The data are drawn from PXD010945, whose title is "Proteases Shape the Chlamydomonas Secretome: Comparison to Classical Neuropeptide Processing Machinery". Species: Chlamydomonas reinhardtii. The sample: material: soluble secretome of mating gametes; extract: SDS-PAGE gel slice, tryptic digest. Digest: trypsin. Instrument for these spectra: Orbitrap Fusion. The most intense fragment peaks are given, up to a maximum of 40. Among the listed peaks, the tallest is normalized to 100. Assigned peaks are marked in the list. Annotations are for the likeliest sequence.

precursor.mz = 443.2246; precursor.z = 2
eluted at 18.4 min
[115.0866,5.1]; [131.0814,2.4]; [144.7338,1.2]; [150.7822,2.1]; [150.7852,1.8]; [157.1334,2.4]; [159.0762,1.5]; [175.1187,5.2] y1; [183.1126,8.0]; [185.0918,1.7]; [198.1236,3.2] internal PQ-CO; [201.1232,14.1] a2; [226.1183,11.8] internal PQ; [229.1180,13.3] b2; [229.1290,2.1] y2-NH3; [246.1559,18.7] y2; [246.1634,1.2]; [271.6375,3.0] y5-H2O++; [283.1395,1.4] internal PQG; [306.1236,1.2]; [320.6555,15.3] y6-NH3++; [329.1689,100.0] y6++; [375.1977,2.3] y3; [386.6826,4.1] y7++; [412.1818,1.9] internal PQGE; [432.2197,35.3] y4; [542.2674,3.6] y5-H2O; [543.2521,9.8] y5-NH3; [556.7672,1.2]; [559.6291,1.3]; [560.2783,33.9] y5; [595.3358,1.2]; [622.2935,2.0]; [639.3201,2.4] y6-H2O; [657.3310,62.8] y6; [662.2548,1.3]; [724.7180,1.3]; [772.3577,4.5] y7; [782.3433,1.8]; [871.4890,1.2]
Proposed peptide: IDPQGEAR
Confidence: 0.99
Chemical formula: C36H60N12O14
Mass error: -0.6 ppm
Cleavages seen: 7 of 7
From protein: 40S ribosomal protein S12 (CHLRE_04g214503v5, A8J9T0)
Residues: 103-110
Protein's organism: Chlamydomonas reinhardtii
Precursor neutral mass: 884.435 Da